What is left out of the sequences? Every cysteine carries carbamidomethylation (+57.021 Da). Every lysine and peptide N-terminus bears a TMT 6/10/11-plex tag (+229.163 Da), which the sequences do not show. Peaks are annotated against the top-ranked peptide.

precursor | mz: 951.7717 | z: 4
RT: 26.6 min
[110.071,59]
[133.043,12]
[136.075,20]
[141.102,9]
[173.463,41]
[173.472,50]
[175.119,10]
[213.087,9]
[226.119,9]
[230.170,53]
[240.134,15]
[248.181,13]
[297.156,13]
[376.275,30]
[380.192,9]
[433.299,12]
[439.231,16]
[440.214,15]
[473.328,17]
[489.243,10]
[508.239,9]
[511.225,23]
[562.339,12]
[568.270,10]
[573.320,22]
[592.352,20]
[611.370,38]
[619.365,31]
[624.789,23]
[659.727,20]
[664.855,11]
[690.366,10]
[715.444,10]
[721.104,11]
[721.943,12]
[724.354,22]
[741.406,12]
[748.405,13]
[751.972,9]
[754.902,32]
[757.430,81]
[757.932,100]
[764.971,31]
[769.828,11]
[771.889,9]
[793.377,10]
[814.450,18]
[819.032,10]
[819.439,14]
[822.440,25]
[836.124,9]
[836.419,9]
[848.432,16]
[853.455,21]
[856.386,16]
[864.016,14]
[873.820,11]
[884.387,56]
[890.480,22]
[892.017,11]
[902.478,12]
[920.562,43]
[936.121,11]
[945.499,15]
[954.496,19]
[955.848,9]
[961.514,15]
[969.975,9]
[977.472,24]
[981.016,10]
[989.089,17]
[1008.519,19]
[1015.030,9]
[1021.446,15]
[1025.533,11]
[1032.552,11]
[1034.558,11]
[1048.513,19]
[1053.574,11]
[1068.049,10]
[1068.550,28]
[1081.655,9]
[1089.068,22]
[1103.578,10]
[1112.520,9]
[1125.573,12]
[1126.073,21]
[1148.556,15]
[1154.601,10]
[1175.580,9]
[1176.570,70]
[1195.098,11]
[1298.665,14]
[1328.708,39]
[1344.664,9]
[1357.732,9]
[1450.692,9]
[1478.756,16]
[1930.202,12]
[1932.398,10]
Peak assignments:
  175.119 y1+ +R
  853.455 y7+
  954.496 y8+ +T
  1053.574 y9+ +V
  1154.601 y10+ +T
  1298.665 y12+ +GS
  771.889 y14++ +PM[Oxidation]
  573.320 b4+
  611.370 b8++
  764.971 b11++ +PPL
  864.016 b13++ +PT
  920.562 b14++ +L
  989.089 b15++ +H
  659.727 b15+++
  721.104 b17+++ +LA
  836.419 y7-NH3+
  1478.756 y14-CH4SO+
  110.071 H immonium
  230.170 cleaved tag
Match: GTNAPPPKPPLPTLHLATPM[Oxidation]GSTVTPQEQPVR
Estimated confidence: good
Modified residues: oxidation on M20; Molecular formula: C164[13C]8H281N43[15N]2O49S; Calculated mass: 3803.0810 Da; Precursor mass error: -6.1 ppm; Bonds covered: 14 of 31; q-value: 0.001; Protein match: Protein kinase domain-containing protein (CTHT_0070670, G0SHN5); Protein positions: 49-80; Residues whose order the peaks leave open: G1-A4, P5-K8, P9-L11, P12-T13, L16-A17, P19-M20, G21-S22, P26-V31

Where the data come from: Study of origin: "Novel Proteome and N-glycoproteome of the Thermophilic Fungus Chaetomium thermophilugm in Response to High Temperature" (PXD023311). Source species: Thermochaetoides thermophila. The sample: strain: CGMCC 3.17990; material: mycelium; medium: CCM medium; time: 3 days growth; temperature: 30, 50 and 55 °C mixed in one TMT set; fraction: 3. The peptides come from proteins digested with trypsin. MS/MS on Q Exactive Plus, fragmentation by HCD.